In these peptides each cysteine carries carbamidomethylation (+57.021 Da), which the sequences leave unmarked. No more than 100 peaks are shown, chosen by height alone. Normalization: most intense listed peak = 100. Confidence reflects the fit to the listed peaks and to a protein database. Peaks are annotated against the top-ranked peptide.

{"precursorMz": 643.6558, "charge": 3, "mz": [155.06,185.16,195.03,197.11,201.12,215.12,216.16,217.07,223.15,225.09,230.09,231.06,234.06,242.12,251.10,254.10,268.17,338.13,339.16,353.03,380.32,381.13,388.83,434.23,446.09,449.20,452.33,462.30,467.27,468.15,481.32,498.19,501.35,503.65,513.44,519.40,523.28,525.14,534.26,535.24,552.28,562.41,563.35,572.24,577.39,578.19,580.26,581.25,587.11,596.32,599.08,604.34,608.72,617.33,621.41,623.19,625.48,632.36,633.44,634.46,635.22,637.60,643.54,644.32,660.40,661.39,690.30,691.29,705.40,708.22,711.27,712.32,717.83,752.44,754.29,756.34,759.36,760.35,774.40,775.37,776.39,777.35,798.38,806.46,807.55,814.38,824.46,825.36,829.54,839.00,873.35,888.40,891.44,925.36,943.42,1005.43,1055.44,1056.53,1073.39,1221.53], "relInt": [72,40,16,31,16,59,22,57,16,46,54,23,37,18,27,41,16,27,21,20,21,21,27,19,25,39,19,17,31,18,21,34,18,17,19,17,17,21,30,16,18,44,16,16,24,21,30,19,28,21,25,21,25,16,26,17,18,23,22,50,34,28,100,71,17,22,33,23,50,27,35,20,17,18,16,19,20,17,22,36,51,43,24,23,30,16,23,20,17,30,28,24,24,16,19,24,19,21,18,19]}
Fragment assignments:
m/z 155.06: y1 +K(+8)
m/z 254.10: y2 +V
m/z 498.19: y4 +DE
m/z 634.46: y5 +K(+8)
m/z 705.40: y6 +A
m/z 776.39: y7 +A
m/z 891.44: y8 +D
m/z 446.09: y8^2
m/z 1005.43: y9 +N
m/z 503.65: y9^2
m/z 1221.53: y11 +SE
m/z 467.27: b4
m/z 234.06: b4^2
m/z 580.26: b5 +L
m/z 577.39: b10^2
m/z 888.40: b16^2
m/z 617.33: y5-17
m/z 759.36: y7-17
m/z 449.20: b4-18
m/z 690.30: b6-18
m/z 829.54: b15-18^2
m/z 215.12: a2
m/z 552.28: a5
m/z 637.60: p-18^3
Matches:
  ELSHLQSENDAAK(+8)DEVK(+8) [0.99]
Modifications: a heavy SILAC label on K13 and a heavy SILAC label on K17; Precursor error: -0.1 ppm; Explained intensity: 29%; Cleavages seen: 11 of 16; Protein: Kinesin heavy chain isoform 5A (KIF5A, Q12840); Position in protein: 469-485; Order taken from the database: E1-H4, S7-E8, D14-E15

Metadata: The sample originates from Homo sapiens. Acquisition instrument: Orbitrap Fusion. Fragments were measured at unit resolution, so match them within 0.5 m/z.